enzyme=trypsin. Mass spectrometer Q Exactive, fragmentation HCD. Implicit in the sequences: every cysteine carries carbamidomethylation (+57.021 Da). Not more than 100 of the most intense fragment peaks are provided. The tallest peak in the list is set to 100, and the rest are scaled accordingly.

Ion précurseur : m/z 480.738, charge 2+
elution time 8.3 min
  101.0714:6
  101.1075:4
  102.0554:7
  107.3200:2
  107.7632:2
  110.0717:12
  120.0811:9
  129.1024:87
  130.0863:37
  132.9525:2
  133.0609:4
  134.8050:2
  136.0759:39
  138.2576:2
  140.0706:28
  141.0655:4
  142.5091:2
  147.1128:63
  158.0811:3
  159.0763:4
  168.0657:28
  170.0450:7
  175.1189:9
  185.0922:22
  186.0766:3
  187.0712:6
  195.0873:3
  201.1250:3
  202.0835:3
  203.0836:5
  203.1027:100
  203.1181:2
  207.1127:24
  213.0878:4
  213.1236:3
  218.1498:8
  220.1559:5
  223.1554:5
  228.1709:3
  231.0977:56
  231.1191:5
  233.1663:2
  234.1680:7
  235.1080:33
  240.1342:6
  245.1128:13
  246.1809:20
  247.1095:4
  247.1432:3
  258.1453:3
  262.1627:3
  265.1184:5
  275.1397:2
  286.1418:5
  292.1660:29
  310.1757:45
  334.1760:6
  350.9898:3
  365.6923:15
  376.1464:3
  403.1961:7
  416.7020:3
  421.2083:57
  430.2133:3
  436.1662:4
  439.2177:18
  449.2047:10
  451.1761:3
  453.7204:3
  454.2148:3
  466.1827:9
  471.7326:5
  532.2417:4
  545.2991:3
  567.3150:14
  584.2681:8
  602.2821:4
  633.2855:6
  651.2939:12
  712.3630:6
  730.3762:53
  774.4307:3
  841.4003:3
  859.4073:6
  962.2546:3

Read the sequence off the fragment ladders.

The precursor at m/z 480.738, charge 2+, has a neutral mass of 959.461 Da.

y series, reading in from the C-terminus, initial value water plus a proton (19.018):
y1 147.1128: +128.0950 = K
y2 310.1757: +163.0629 = Y
y3 439.2177: +129.0420 = E
y4 567.3150: +128.0973 = K
y5 730.3762: +163.0612 = Y
Subtracting the last y ion from MH+: 230.09 = a gap, perhaps E + T, or M + V

b series, reading in from the N-terminus, initial value a proton (1.007):
b2 231.0977: +230.0904 = a gap, perhaps E + T, or M + V
b 651.2939: +420.1962 = a gap of unknown composition
Spacing between the final b ion and MH+ minus water: 291.16 = a gap, perhaps K + Y

These steps get as far as <gap 230.0904>YKEYK, leaving the gaps open.

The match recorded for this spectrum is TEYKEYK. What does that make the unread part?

- TE: calculated 230.090, observed 230.0904
Calculated mass 959.460 Da; observed 959.461 Da.

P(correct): 99%
Fragment ions: y1 = 147.11, y2 = 310.18, y3 = 439.22, y4 = 567.32, y5 = 730.38, y5++ = 365.69, y6++ = 430.21, b2 = 231.10, b5 = 651.29, y1-H2O = 129.10, y1-NH3 = 130.09, y2-H2O = 292.17, y3-H2O = 421.21, y5-H2O = 712.36, y6-H2O = 841.40, b2-H2O = 213.09, b3-H2O = 376.15, b5-H2O = 633.29, a2 = 203.10, p-H2O++ = 471.73, internal-KE-H2O = 240.13, internal-KE = 258.15, internal-YKEY = 584.27, immonium K = 101.11, immonium E = 102.06, immonium Y = 136.08